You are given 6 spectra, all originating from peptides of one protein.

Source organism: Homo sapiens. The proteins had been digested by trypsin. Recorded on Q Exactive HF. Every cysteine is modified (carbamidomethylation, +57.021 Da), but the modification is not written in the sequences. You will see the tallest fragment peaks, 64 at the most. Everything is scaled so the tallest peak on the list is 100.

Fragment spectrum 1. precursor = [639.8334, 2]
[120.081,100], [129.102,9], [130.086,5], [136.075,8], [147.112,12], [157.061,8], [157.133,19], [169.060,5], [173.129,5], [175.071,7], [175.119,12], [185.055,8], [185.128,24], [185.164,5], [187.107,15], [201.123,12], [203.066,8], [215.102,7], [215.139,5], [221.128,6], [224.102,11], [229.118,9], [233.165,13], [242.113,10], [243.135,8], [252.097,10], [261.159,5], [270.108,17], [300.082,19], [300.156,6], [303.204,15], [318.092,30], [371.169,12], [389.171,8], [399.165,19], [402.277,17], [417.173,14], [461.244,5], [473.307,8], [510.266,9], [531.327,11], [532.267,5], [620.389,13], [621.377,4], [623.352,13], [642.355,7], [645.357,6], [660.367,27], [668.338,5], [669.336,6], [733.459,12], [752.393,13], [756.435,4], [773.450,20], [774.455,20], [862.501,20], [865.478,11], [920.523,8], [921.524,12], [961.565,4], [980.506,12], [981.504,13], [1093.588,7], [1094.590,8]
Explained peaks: [(147.112, "y1"), (303.204, "y3"), (473.307, "y5"), (733.459, "y7"), (862.501, "y8"), (961.565, "y9"), (203.066, "b2"), (318.092, "b3"), (129.102, "y1-H2O"), (130.086, "y1-NH3"), (185.055, "b2-H2O"), (300.082, "b3-H2O"), (175.071, "a2"), (120.081, "imm F")]
Ranking:
1) N[Deamidated]SDVEIFAVGVK - 98%

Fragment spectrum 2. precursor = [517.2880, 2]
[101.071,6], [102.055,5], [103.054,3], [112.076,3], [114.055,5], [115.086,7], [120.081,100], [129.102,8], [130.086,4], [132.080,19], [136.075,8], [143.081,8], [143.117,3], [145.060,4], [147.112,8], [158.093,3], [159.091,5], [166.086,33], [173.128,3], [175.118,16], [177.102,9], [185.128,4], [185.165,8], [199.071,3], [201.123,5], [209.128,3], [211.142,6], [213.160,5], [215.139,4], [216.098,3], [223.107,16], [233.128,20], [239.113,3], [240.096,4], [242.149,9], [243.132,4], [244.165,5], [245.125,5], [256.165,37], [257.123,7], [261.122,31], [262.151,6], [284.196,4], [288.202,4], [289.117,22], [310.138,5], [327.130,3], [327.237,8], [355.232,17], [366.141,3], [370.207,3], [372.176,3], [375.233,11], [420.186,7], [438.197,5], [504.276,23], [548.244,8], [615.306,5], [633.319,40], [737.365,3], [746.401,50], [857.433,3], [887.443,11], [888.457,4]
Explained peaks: [(166.086, "y1"), (223.107, "y2"), (310.138, "y3"), (438.197, "y4"), (143.081, "b2"), (256.165, "b3"), (355.232, "b4"), (420.186, "y4-H2O"), (548.244, "y5-H2O"), (115.086, "a2"), (327.237, "a4"), (284.196, "int(ALV)"), (370.207, "int(IQQ)"), (101.071, "imm Q"), (120.081, "imm F")]
Ranking:
1) AALVIQQSGF - 99%

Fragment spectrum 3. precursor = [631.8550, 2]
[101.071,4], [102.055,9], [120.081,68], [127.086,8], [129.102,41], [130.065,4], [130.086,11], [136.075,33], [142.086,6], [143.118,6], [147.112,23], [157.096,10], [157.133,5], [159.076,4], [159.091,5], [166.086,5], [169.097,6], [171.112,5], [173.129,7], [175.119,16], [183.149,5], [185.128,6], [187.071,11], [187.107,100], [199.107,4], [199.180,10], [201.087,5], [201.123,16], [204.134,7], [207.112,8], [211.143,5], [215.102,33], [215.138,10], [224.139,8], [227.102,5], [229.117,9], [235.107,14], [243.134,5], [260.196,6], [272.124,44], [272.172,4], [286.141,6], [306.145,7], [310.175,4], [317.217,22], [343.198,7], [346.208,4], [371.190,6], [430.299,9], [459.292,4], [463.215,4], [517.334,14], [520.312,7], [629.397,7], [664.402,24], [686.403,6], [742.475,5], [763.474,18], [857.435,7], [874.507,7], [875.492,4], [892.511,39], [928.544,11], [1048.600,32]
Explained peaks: [(147.112, "y1"), (260.196, "y2"), (317.217, "y3"), (430.299, "y4"), (517.334, "y5"), (664.402, "y6"), (763.474, "y7"), (892.511, "y8"), (1048.600, "y10"), (215.102, "b2"), (272.124, "b3"), (371.190, "b4"), (129.102, "y1-H2O"), (130.086, "y1-NH3"), (874.507, "y8-H2O"), (875.492, "y8-NH3"), (187.107, "a2"), (343.198, "a4"), (143.118, "int(LG-CO)"), (157.096, "int(VG)"), (171.112, "int(LG)"), (173.129, "int(SL-CO)"), (201.123, "int(SL)"), (207.112, "int(FS-CO)"), (229.117, "int(VE)"), (235.107, "int(FS)"), (286.141, "int(GVE)"), (463.215, "int(EVFS)"), (102.055, "imm E"), (120.081, "imm F")]
Ranking:
1) N[Deamidated]VGVEVFSLGIK - 98%

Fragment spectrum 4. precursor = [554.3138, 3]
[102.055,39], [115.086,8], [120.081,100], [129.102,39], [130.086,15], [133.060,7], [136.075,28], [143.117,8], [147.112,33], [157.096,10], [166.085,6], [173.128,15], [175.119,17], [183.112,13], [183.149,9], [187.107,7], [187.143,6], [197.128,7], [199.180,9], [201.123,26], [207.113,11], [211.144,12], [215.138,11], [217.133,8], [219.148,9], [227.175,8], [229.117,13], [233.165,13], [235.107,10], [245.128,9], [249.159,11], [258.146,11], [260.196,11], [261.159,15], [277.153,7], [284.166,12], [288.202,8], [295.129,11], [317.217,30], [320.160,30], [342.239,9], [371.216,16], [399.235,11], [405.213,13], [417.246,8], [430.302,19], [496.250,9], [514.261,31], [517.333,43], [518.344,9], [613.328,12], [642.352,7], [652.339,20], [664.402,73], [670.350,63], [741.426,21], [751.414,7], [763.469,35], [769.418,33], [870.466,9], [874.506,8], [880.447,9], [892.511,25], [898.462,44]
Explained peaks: [(147.112, "y1"), (260.196, "y2"), (317.217, "y3"), (430.302, "y4"), (517.333, "y5"), (664.402, "y6"), (763.469, "y7"), (892.511, "y8"), (399.235, "b3"), (514.261, "b4"), (613.328, "b5"), (670.350, "b6"), (769.418, "b7"), (898.462, "b8"), (129.102, "y1-H2O"), (130.086, "y1-NH3"), (874.506, "y8-H2O"), (496.250, "b4-H2O"), (652.339, "b6-H2O"), (751.414, "b7-H2O"), (880.447, "b8-H2O"), (102.055, "a1"), (215.138, "a2"), (642.352, "a6"), (741.426, "a7"), (870.466, "a8"), (157.096, "int(VG)"), (173.128, "int(SL-CO)"), (183.112, "int(SL-H2O)"), (201.123, "int(SL)"), (207.113, "int(FS-CO)"), (229.117, "int(VE)"), (235.107, "int(FS)"), (258.146, "int(SLG)"), (405.213, "int(FSLG)"), (120.081, "imm F")]
Ranking:
1) ELRN[Deamidated]VGVEVFSLGIK - 98%

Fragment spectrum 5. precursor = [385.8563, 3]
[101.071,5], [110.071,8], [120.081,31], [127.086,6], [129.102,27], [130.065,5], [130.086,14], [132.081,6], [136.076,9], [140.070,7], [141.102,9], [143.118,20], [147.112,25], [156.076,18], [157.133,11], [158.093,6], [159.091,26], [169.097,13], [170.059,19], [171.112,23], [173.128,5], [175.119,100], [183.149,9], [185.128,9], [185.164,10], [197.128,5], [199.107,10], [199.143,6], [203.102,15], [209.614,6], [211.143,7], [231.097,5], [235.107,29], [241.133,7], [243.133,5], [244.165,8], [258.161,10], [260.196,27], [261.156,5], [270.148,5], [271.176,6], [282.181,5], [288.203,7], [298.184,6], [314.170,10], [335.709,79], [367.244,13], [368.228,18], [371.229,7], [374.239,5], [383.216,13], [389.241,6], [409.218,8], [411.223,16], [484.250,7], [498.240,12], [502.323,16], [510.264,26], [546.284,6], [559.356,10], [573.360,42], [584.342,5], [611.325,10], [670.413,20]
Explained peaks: [(175.119, "y1"), (383.216, "y3"), (498.240, "y4"), (611.325, "y5"), (231.097, "b2"), (158.093, "y1-NH3"), (203.102, "a2"), (101.071, "imm Q"), (110.071, "imm H"), (159.091, "imm W")]
Ranking:
1) TEWQLN[Deamidated]AHR - 99%

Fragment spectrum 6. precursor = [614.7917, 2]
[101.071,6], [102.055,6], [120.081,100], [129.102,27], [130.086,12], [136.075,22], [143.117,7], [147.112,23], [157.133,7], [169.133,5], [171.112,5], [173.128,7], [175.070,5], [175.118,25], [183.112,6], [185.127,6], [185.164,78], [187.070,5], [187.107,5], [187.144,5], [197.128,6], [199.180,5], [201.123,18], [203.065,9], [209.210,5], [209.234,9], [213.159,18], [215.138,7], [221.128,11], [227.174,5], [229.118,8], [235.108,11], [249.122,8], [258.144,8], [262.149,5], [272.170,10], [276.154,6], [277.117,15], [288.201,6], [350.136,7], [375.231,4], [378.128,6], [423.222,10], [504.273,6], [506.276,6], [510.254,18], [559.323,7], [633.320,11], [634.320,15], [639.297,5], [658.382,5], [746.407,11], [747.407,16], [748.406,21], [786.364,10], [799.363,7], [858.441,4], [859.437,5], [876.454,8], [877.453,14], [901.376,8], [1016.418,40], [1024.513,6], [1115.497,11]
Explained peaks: [(147.112, "y1"), (276.154, "y2"), (423.222, "y3"), (510.254, "y4"), (639.297, "y5"), (786.364, "y6"), (1016.418, "y8"), (213.159, "b2"), (129.102, "y1-H2O"), (130.086, "y1-NH3"), (258.144, "y2-H2O"), (185.164, "a2"), (235.108, "int(SF)"), (249.122, "int(FE-CO)"), (277.117, "int(FE)"), (378.128, "int(DDF)"), (102.055, "imm E"), (120.081, "imm F")]
Ranking:
1) IVDDFESFEK - 99%

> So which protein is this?
Collagen alpha-1(XII) chain (COL12A1, Q99715).